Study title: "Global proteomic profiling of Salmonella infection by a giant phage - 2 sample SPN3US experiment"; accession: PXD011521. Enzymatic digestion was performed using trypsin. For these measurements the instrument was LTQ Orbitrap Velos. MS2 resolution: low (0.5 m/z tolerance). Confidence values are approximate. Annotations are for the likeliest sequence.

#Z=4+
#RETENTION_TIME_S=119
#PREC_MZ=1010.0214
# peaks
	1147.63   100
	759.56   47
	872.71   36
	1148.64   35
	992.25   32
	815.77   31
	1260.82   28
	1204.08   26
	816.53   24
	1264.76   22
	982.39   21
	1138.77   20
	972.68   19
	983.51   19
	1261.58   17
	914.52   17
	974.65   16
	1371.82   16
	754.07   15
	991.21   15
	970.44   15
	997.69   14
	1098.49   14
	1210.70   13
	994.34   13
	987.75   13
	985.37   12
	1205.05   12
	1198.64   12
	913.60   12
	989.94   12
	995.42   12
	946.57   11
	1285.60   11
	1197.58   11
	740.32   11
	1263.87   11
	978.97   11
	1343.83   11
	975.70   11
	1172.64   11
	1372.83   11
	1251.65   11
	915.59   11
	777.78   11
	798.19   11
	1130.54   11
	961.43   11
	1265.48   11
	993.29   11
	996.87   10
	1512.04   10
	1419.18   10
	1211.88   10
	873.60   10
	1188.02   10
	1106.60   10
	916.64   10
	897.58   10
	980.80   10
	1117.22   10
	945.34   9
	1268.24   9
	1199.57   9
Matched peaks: 740.32 -> y7, 1098.49 -> y11, 970.44 -> y19(2+), 1147.63 -> y23(2+), 1204.08 -> y24(2+) +I, 1260.82 -> y25(2+) +I, 1106.60 -> b10, 759.56 -> b14(2+), 872.71 -> b16(2+) +II, 992.25 -> b19(2+) +PAA
Match: VVFIPNYSVSLAQVIIPAADLSEQISLAGTEASGTSNM[+15.9949]K (prob. 60%)
Neutral mass: 4036.056 Da